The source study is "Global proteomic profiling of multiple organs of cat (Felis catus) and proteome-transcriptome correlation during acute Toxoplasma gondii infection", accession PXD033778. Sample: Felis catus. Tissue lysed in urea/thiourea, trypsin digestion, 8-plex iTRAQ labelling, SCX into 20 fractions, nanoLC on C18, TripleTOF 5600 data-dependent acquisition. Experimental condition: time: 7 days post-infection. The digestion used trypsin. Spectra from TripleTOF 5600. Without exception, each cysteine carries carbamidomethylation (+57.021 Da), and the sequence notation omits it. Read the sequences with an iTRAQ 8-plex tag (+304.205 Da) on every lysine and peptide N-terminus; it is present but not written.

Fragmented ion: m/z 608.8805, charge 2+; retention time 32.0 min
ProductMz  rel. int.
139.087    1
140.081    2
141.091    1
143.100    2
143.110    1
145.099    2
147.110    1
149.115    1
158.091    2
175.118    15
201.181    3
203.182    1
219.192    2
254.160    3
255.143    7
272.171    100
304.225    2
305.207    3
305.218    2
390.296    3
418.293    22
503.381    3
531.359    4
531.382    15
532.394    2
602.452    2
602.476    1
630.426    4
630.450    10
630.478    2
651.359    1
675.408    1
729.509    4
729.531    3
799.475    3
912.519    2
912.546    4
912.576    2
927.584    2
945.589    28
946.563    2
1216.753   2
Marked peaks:
158.091,y(1)-NH3
175.118,y(1)
254.160,y(2)-H2O
255.143,y(2)-NH3
272.171,y(2)
390.296,a(1)
418.293,b(1)
503.381,a(2)
531.382,b(2)
602.452,a(3)
630.450,b(3)
729.509,b(4)
799.475,y(7)
927.584,b(6)-H2O
945.589,b(6)
1216.753,parent
Proposed peptide: LLVVTDPR
Reliability: firm, 99%
PTMs: only the fixed ones | Monoisotopic mass: 1215.7494 Da | Matched intensity: 81% | Protein: Small ribosomal subunit protein uS2 (RPSA, A0ABI7WWY9) | Protein's organism: Felis catus | Observed mass: 1215.746 Da | Residues whose order the peaks leave open: T5-D6